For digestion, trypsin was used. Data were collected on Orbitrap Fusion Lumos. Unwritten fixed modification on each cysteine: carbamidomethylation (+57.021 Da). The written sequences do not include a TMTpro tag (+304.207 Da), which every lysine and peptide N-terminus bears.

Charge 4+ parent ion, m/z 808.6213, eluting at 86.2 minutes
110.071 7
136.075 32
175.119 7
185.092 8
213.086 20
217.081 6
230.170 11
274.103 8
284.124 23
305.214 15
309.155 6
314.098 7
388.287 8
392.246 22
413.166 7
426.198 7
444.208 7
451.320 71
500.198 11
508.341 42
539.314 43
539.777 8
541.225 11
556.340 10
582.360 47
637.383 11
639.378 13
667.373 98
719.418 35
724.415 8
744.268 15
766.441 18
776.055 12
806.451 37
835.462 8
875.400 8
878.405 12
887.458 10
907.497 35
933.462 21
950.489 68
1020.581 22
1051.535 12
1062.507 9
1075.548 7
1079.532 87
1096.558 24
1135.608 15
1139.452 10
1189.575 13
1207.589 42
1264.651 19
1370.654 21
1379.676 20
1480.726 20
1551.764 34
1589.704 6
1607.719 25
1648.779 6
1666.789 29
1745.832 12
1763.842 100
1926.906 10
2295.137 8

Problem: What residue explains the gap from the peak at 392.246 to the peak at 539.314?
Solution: The residue mass of phenylalanine (F) is 147.068, which matches the gap of 147.068.

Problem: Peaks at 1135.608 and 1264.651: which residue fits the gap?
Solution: Taking the difference yields 129.043, in agreement with glutamate (E), residue mass 129.043.

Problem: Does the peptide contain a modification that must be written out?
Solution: Yes. To be listed: phosphorylation on S5.

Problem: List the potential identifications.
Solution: SFQVS(ph)DEQYPDATDEDLTSHMK [99%]

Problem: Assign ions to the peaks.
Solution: y13 (1763.842), b3 (667.373), b7-H3PO4 (1079.532), y1 (451.320), b6-H3PO4 (950.489), y2 (582.360), b2 (539.314), b8-H3PO4 (1207.589), y4 (806.451), y5 (907.497), y3 (719.418), y11 (1551.764), immonium Y (136.075), y12 (1666.789), internal PDA (284.124), b1 (392.246), y6 (1020.581), b9-H3PO4 (1370.654), y9 (1379.676), y10 (1480.726), internal PD (213.086), y8 (1264.651), b4 (766.441), y7 (1135.608), intact tag (305.214), a3 (639.378), y13-H2O (1745.832), internal PDATD (500.198), y14 (1926.906), b5-H3PO4 (835.462), internal PD-CO (185.092), immonium H (110.071), internal TD (217.081), y12-H2O (1648.779)

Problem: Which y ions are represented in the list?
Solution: y1, y2, y3, y4, y5, y6, y7, y8, y9, y10, y11, y12, y13 and y14.